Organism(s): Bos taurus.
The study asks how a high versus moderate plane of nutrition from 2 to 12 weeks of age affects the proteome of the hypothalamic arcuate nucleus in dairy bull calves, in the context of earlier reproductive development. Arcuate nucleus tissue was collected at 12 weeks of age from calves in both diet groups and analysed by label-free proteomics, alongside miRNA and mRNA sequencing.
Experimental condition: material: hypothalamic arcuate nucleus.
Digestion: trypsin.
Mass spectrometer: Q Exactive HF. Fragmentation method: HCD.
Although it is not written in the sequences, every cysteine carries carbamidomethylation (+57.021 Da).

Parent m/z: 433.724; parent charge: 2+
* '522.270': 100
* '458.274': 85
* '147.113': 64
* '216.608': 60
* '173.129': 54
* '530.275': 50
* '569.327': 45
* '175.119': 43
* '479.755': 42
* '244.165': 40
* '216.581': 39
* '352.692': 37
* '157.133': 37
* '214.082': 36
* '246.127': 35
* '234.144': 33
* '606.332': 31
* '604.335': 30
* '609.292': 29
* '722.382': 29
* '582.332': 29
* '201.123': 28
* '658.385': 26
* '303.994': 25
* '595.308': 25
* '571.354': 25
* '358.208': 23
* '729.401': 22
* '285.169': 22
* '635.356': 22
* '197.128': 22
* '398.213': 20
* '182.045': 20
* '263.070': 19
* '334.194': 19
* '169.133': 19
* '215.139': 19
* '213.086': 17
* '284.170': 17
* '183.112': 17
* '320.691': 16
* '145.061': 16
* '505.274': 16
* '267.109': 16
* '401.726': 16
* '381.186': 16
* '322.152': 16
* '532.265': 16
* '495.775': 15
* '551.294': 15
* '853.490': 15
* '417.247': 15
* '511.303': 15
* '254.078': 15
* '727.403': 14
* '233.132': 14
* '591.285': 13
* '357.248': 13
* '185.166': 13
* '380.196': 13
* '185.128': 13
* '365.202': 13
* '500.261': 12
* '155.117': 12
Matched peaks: 175.119: y1 +R | 322.152: y2 +M(ox) | 522.270: y4 +SI | 635.356: y5 +L | 722.382: y6 +S | 145.061: b2 +GS | 458.274: y4-CH4SO | 571.354: y5-CH4SO | 658.385: y6-CH4SO | 352.692: y6-H2O^2 | 214.082: b3-H2O | 401.726: parent-CH4SO^2
Match: GSSLSIM(ox)R
Reliability: very high
Calculated monoisotopic mass: 865.4328 Da | Backbone bonds with an ion: 5 of 7 | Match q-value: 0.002 | Protein match: protein-ribulosamine 3-kinase (FN3KRP, Q0P592) | Location: 298-305